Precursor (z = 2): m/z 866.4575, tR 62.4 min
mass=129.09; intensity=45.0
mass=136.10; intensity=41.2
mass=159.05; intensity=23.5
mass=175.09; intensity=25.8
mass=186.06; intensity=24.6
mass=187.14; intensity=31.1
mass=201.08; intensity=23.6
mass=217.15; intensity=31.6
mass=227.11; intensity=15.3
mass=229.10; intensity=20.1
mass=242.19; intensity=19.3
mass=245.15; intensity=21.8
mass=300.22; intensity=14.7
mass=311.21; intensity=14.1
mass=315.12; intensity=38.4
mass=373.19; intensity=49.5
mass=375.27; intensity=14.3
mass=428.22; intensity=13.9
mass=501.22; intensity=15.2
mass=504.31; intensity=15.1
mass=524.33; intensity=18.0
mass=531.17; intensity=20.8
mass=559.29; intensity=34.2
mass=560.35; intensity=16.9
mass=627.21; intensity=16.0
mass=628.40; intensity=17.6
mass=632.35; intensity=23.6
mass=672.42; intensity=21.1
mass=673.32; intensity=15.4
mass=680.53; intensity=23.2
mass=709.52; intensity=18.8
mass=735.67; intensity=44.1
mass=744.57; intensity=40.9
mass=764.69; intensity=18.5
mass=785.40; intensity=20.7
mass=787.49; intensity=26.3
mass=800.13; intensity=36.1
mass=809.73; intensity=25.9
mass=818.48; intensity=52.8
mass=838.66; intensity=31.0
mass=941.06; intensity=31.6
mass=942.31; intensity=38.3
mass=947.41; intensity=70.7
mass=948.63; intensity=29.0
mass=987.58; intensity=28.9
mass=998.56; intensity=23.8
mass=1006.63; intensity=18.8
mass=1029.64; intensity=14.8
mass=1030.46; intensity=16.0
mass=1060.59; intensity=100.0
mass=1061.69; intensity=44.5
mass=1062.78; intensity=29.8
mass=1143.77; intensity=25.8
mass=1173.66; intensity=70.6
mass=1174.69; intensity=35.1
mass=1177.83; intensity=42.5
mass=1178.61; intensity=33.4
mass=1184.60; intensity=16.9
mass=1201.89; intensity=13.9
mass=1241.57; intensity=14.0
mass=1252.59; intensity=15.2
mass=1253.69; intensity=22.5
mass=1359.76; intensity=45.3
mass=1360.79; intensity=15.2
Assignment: IMQWIIEGEKEISR [confident, 99%]
Theoretical neutral mass: 1730.9025 Da | Precursor error: -1.2 ppm | Cleavages seen: 10 of 13 | Protein: Axin-1 (Axin1, O35625)
Explained peaks: 175.09 y1 | 375.27 y3 | 504.31 y4 | 632.35 y5 | 818.48 y7 | 947.41 y8 | 1060.59 y9 | 1173.66 y10 | 1359.76 y11 | 680.53 y11++ | 744.57 y12++ | 245.15 b2 | 373.19 b3 | 559.29 b4 | 672.42 b5 | 785.40 b6 | 227.11 b2-H2O | 217.15 a2 | 159.05 imm W | 560.35 b4 isotope | 1061.69 y9 isotope | 1174.69 y10 isotope | 1360.79 y11 isotope

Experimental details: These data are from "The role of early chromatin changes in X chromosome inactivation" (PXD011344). Material from Mus musculus was analysed. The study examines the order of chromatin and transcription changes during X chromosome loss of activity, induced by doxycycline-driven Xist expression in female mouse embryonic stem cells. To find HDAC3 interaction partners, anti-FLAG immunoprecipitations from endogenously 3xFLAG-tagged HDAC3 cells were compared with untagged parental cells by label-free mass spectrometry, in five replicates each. Proteins were proteolysed with trypsin. These are HCD spectra acquired on Orbitrap Fusion. Fragment masses are of low resolution, good to about 0.5 m/z.